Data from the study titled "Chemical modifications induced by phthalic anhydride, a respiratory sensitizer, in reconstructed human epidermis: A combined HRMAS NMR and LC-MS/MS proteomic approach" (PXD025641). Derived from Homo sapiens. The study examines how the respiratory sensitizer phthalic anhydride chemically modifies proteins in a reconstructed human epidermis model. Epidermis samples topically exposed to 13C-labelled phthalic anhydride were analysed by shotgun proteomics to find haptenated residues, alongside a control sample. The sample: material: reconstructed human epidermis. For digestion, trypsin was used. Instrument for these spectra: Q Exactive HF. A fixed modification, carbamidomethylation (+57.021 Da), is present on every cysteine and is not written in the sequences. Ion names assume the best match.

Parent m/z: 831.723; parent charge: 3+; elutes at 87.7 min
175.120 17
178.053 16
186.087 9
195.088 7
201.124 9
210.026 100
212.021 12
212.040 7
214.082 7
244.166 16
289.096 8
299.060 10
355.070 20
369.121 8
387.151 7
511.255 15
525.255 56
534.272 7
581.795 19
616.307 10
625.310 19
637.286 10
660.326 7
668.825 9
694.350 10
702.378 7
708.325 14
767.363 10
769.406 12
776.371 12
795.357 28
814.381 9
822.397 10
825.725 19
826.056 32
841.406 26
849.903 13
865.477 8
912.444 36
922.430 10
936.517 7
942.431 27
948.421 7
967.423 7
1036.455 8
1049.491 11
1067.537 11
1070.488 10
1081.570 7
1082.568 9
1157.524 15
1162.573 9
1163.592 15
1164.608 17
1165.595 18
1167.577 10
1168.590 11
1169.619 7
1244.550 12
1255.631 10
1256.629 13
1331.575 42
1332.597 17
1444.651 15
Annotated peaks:
y1: 175.120
y7: 708.325
y8: 795.357
y9: 942.431
y10: 1070.488
y11: 1157.524
y12: 1244.550
y13: 1331.575
y14: 1444.651
b7: 841.406
b8: 912.444
b9: 1049.491
b9^2: 525.255
b10: 1162.573
b10^2: 581.795
b11^2: 625.310
b12^2: 668.825
b14^2: 776.371
b15^2: 849.903
b11-H2O^2: 616.307
b12-NH3^2: 660.326
b14-H2O^2: 767.363
parent-H2O^3: 825.725
parent-NH3^3: 826.056
int. LS: 201.124
Shortlist:
1. (fo)-RLLEGEDAHLSSSQFSSGSQSSR: tentative, 60%